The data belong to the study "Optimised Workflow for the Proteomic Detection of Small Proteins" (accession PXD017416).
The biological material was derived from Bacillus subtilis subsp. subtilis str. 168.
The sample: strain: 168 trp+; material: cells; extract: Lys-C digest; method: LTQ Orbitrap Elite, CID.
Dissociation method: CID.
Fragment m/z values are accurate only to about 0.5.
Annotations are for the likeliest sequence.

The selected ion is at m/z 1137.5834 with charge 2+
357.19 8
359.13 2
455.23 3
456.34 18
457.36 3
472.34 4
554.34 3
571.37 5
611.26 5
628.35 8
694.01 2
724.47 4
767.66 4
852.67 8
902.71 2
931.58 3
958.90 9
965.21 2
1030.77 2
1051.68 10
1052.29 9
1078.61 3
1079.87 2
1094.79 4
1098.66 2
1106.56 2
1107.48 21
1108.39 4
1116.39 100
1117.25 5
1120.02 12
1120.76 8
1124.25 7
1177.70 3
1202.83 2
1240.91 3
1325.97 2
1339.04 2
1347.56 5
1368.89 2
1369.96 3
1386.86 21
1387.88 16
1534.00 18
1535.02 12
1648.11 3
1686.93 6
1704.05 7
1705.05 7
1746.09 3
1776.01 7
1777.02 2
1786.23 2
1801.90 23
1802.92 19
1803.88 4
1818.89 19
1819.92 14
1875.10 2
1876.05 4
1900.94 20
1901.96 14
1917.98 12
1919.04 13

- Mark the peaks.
  357.19: y3 +PLK
456.34: y4 +V
1202.83: y11
1534.00: y14 +FPS
767.66: y14^2
958.90: y18^2
1051.68: y20^2 +GE
359.13: b3 +(+43.01)-EGE
472.34: b4 +I
628.35: b6 +VG
1818.89: b17
1917.98: b18 +V
455.23: b4-17
1801.90: b17-17
1900.94: b18-17
852.67: y16^2 or b16^2
1386.86: y13 or b13
457.36: y4+i
1535.02: y14+i
1819.92: b17+i
1901.96: b18-17+i
1919.04: b18+i

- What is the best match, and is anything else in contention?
  (+43.01)-EGEIVGIFPSGTRTSEDVPLK, 85%

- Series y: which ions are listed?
  y3, y4, y11, y14, y18 and y20.

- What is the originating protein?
  1-acyl-sn-glycerol-3-phosphate acyltransferase (plsC, O07584), residues 102 to 122.

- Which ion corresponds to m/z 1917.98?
  m/z 1917.98 is b18: the first 18 residues (EGEIVGIFPSGTRTSEDV), charge 1+.